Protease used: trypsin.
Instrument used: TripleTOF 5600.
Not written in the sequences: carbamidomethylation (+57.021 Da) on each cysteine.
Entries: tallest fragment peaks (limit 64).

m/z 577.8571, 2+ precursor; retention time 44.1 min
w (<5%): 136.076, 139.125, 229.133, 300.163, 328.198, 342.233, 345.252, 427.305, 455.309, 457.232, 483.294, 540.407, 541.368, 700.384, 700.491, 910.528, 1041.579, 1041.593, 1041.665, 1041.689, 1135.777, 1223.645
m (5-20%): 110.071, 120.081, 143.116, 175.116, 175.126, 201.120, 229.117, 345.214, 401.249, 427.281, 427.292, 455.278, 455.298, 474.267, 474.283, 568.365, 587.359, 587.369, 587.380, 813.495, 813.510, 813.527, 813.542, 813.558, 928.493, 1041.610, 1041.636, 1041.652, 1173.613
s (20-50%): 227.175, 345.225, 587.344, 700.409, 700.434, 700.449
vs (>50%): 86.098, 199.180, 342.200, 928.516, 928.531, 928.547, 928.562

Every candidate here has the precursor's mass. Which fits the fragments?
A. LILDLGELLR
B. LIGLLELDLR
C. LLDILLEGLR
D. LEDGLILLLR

Option C, LLDILLEGLR. For the b and y ions, the match counts are 8 for A, 4 for B, 12 for C and 2 for D.

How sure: 99%
Identified fragments:
ion	m/z
imm(L/I)	86.10
y1+	175.12
a2+	199.18
b2+	227.18
internal-LD	229.12
y3-NH3+	328.20
b3+	342.20
y3+	345.23
a4+	427.29
b4+	455.28
y4-NH3+	457.23
y4+	474.27
b5+	568.37
y5+	587.34
y6+	700.43
y7+	813.53
y8-H2O+	910.53
y8+	928.55
y9+	1041.64